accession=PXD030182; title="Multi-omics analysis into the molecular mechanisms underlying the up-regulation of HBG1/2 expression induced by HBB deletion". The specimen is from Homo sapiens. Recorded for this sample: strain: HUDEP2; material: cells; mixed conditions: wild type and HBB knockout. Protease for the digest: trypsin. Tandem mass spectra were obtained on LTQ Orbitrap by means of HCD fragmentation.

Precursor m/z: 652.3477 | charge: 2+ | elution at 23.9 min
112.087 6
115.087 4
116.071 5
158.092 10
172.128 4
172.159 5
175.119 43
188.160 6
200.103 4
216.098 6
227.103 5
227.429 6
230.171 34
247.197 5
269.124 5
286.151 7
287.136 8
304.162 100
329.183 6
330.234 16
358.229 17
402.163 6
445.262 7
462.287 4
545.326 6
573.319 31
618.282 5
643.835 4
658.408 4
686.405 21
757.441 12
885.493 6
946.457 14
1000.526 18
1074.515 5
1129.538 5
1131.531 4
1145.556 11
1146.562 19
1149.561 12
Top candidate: (+229.16)-QSQLAQDER
Match confidence: 0.99
Close rivals: none close
Molecular formula: C50[13C]4H91N16[15N]O20; Calculated monoisotopic mass: 1302.6731 Da; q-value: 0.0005; From protein: Ubiquitin conjugation factor E4 B (UBE4B, O95155); Taxon: Homo sapiens; Residues whose order the peaks leave open: none
Identified fragments: 175.119 y1, 304.162 y2, 618.282 y5, 946.457 y8, 358.229 b1, 445.262 b2, 573.319 b3, 686.405 b4, 757.441 b5, 885.493 b6, 1000.526 b7, 158.092 y1-NH3, 286.151 y2-H2O, 287.136 y2-NH3, 402.163 y3-NH3, 330.234 a1, 545.326 a3, 658.408 a4, 643.835 p-NH3^2+, 200.103 int. AQ, 216.098 int. SQ, 329.183 int. SQL, 112.087 Imm-R-NH3, 230.171 tag ion